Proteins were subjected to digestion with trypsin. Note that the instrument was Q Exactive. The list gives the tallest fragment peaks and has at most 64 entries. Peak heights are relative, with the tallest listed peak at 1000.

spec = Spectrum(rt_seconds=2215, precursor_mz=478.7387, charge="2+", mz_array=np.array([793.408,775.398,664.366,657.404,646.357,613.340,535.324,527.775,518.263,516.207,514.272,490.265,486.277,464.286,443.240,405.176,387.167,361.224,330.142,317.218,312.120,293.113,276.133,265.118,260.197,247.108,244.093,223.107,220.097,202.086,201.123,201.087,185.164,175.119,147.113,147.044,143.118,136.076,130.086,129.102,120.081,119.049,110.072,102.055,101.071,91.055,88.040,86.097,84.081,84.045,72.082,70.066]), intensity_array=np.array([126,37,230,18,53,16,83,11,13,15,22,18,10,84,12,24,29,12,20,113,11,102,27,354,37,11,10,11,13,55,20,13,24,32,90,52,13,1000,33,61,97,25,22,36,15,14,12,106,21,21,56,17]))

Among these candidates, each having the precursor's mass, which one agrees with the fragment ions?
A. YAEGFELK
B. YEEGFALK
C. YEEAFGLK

C, namely YEEAFGLK. Ion matches (b and y): 3 for A, 6 for B and 8 for C.

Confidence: 0.99
Ions assigned:
136.076  imm(Y)
265.118  a2
664.366  y6
793.408  y7
317.218  y3
86.097  imm(L/I)
293.113  b2
120.081  imm(F)
147.113  y1
464.286  y4
535.324  y5
129.102  y1-H2O
646.357  y6-H2O
775.398  y7-H2O
260.197  y2
102.055  imm(E)
130.086  y1-NH3
276.133  internal-AFG
405.176  internal-EAFG
84.081  imm(K-NH3)
84.045  imm(E-H2O)
201.087  internal-EA